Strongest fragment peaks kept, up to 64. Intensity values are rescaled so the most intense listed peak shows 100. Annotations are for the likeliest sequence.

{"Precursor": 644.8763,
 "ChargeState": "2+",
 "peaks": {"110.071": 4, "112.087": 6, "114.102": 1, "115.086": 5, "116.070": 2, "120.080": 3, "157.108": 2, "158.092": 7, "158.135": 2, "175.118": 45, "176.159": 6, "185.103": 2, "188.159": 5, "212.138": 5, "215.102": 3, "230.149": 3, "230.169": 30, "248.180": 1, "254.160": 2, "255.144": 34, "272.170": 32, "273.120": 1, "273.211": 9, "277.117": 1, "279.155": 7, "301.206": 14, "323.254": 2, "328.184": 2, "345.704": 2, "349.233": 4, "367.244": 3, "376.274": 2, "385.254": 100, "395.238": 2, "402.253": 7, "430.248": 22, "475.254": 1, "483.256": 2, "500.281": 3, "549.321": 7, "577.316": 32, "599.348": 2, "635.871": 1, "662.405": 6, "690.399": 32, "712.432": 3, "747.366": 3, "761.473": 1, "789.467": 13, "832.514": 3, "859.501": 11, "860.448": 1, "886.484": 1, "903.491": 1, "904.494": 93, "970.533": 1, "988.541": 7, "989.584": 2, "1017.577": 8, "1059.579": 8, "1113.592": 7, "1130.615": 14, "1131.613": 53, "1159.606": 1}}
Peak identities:
| m/z | ion |
|---|---|
| 175.118 | y1 +R |
| 272.170 | y2 +P |
| 385.254 | y3 +I |
| 500.281 | y4 +D |
| 599.348 | y5 +V |
| 712.432 | y6 +I |
| 859.501 | y7 +F |
| 988.541 | y8 +E |
| 301.206 | b1 +[TMT6plex]-A |
| 430.248 | b2 +E |
| 577.316 | b3 +F |
| 690.399 | b4 +I |
| 789.467 | b5 +V |
| 904.494 | b6 +D |
| 1017.577 | b7 +I |
| 157.108 | y1-H2O |
| 158.092 | y1-NH3 |
| 254.160 | y2-H2O |
| 255.144 | y2-NH3 |
| 367.244 | y3-H2O |
| 483.256 | y4-NH3 |
| 970.533 | y8-H2O |
| 886.484 | b6-H2O |
| 273.211 | a1 |
| 402.253 | a2 |
| 549.321 | a3 |
| 662.405 | a4 |
| 761.473 | a5 |
| 989.584 | a7 |
| 635.871 | precursor-H2O(2+) |
| 215.102 | int. VD |
| 277.117 | int. EF |
| 328.184 | int. IVD |
| 475.254 | int. FIVD |
| 112.087 | immonium R-NH3 |
| 120.080 | immonium F |
| 230.169 | cleaved tag |
Candidate: [TMT6plex]-AEFIVDIPR
Estimated confidence: 99%
Modified residues: a TMT 6/10/11-plex tag on the N-terminus; Formula: C57[13C]4H98N13[15N]O16; Mass error: -0.7 ppm; Intensity explained: 79%; Bonds covered: 8 of 8; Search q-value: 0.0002; Protein match: Complement component C3 (NvC3-1, B9X080); Position in protein: 417-425; Species: Nematostella vectensis; Measured neutral mass: 1287.738 Da

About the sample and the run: Sample species: Nematostella vectensis. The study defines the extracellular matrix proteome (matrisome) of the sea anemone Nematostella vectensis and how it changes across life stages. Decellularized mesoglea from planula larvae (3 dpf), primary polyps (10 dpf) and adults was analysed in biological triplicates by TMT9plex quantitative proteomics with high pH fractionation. Recorded for this sample: material: decellularized mesoglea (extracellular matrix). Proteins were cut into peptides with trypsin. What were the spectra measured on? Q Exactive.